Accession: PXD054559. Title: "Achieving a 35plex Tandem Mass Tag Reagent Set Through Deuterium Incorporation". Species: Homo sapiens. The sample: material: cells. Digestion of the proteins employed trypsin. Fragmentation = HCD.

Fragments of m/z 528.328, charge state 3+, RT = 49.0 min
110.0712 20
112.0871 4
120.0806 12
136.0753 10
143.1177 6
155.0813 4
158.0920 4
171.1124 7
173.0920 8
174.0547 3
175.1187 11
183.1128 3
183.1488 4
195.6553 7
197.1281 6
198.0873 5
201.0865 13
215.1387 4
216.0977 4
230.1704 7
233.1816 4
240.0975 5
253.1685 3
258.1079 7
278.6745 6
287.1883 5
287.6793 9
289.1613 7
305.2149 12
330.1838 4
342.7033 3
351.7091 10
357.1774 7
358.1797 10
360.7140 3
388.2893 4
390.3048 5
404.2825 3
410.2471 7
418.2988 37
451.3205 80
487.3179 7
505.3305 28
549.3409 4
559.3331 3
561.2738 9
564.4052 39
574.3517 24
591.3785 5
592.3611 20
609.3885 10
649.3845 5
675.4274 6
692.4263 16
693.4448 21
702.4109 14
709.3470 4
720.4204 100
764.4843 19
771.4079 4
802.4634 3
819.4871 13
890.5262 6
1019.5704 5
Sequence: [TMTpro]-ISSQVAELK[TMTpro] (99%)
Molecular formula: C58[13C]14H125N13[15N]4O21; Theoretical neutral mass: 1581.9587 Da; Explained intensity: 66%; Bond coverage: 8 of 8; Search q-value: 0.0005; From protein: Nck-associated protein 1 (NCKAP1, Q9Y2A7); Location: 859-867; Protein's organism: Homo sapiens; Residues whose order the peaks leave open: none
Explained peaks: y1 +K[TMTpro] at 451.3205 | y2 +L at 564.4052 | y3 +E at 693.4448 | y4 +A at 764.4843 | b1 +[TMTpro]-I at 418.2988 | b2 +S at 505.3305 | b3 +S at 592.3611 | b4 +Q at 720.4204 | b5 +V at 819.4871 | b6 +A at 890.5262 | b7 +E at 1019.5704 | b2-18 at 487.3179 | b3-18 at 574.3517 | b4-18 at 702.4109 | b5-17 at 802.4634 | a1 at 390.3048 | a4 at 692.4263 | int VA-28 at 143.1177 | int VA at 171.1124 | int AE-28 at 173.0920 | int SQ-18 at 198.0873 | int AE at 201.0865 | int SQ at 216.0977 | cleaved tag at 305.2149